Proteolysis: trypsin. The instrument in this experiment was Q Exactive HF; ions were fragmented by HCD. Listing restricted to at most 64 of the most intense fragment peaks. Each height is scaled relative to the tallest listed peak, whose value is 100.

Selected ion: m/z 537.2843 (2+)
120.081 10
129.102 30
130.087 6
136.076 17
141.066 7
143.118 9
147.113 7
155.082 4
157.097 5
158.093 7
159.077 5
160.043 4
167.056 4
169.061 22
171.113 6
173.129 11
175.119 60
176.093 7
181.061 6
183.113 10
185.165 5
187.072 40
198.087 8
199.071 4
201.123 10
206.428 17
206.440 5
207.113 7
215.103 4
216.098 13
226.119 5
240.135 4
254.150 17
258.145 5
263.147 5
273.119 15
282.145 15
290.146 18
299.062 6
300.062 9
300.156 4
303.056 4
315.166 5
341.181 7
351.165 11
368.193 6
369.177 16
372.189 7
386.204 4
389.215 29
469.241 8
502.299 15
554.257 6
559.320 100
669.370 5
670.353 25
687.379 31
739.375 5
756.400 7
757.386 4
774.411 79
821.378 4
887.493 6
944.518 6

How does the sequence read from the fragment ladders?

The precursor sits at m/z 537.2843 with charge 2+, so the neutral mass is 1072.554 Da.

y ions read from the C-terminal end; the starting point is water plus a proton (19.018):
y1 175.119: +156.101 = R
y2 290.146: +115.027 = D
y3 389.215: +99.069 = V
y4 502.299: +113.084 = L/I
y5 559.320: +57.021 = G
y6 687.379: +128.059 = Q
y7 774.411: +87.032 = S
y8 887.493: +113.082 = L/I
y9 944.518: +57.025 = G
Last y ion to whole peptide (MH+): 129.04 = E

b ions in order from the N-terminus, measured from a proton (1.007):
b? 187.072: +186.065 = a gap consistent with W, or A + D, or E + G
b? 300.156: +113.084 = L/I

So the match is EGLSQGLVDR, and its mass works out to 1072.551 Da. Note that the steps do not separate L from I.

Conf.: confident
Peak labels:
  143.118 internal-GL-CO
  158.093 y1-NH3
  159.077 a2
  169.061 b2-H2O
  171.113 internal-GL
  173.129 internal-LS-CO
  175.119 y1
  183.113 internal-LS-H2O
  187.072 b2
  198.087 internal-SQ-H2O
  201.123 internal-LS
  215.103 internal-VD
  216.098 internal-SQ
  240.135 internal-GLS-H2O
  258.145 internal-GLS
  273.119 y2-NH3
  282.145 b3-H2O
  290.146 y2
  300.156 b3
  369.177 b4-H2O
  372.189 y3-NH3
  386.204 internal-GLSQ
  389.215 y3
  502.299 y4
  554.257 b6-H2O
  559.320 y5
  669.370 y6-H2O
  670.353 y6-NH3
  687.379 y6
  756.400 y7-H2O
  757.386 y7-NH3
  774.411 y7
  887.493 y8
  944.518 y9